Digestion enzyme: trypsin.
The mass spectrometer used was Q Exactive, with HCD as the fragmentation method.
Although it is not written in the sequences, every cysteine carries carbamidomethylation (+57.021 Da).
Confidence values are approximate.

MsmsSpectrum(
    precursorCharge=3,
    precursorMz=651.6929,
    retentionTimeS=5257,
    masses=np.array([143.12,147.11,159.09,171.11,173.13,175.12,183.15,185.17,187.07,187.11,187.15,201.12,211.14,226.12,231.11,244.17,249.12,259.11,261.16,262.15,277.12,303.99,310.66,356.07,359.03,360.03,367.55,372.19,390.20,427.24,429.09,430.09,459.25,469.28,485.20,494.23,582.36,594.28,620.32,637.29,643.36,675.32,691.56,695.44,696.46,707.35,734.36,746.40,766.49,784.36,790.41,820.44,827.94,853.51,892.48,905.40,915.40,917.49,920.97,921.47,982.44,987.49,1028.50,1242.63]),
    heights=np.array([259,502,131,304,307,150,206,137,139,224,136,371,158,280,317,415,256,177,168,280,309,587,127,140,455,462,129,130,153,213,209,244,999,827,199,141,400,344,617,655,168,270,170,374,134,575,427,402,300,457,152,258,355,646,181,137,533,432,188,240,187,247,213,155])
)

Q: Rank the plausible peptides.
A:
1. TVLQGSSEGAGLSALLPQPK (prob. 99%)

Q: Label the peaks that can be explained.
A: 147.11: y1 +K | 244.17: y2 +P | 469.28: y4 +PQ | 582.36: y5 +L | 695.44: y6 +L | 766.49: y7 +A | 853.51: y8 +S | 820.44: y17++ | 201.12: b2 +TV | 987.49: b11 | 173.13: a2

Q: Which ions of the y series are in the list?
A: y1, y2, y4, y5, y6, y7, y8 and y17.